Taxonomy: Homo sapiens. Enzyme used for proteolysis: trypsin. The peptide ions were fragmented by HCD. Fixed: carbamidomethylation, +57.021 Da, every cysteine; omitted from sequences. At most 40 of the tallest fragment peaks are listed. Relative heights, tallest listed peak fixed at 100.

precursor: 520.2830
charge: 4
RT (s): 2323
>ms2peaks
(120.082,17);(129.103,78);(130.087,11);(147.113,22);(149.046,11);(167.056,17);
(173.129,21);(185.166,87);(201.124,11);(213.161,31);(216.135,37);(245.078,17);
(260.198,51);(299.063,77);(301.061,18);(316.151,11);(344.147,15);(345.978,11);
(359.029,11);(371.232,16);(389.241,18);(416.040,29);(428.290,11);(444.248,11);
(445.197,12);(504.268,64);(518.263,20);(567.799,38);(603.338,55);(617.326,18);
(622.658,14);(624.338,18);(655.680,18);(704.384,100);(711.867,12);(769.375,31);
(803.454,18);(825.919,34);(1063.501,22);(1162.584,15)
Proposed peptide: IVSKIDGDKDGFVTVDELK - secure, 99%
Modifications: none
Elemental formula: C92H152N22O32
Calculated mass: 2077.0943 Da
Share of listed intensity explained: 75%
Cleavages seen: 12 of 18
Organism: Homo sapiens
Annotation:
704.384  y6
185.166  a2
129.103  y1-H2O
504.268  y4
603.338  y5
260.198  y2
216.135  SK internal
825.919  y15(2+)
769.375  y14(2+)
213.161  b2
147.113  y1
173.129  VT-CO internal
617.326  y11-NH3(2+)
803.454  y7
389.241  y3
655.680  y18(3+)
245.078  DE internal
120.082  immonium F
371.232  y3-H2O
344.147  VDE internal
622.658  y17(3+)
711.867  y13(2+)
445.197  TVDE internal
444.248  SKID internal
201.124  VT internal
428.290  b4
316.151  TVD internal
130.087  y1-NH3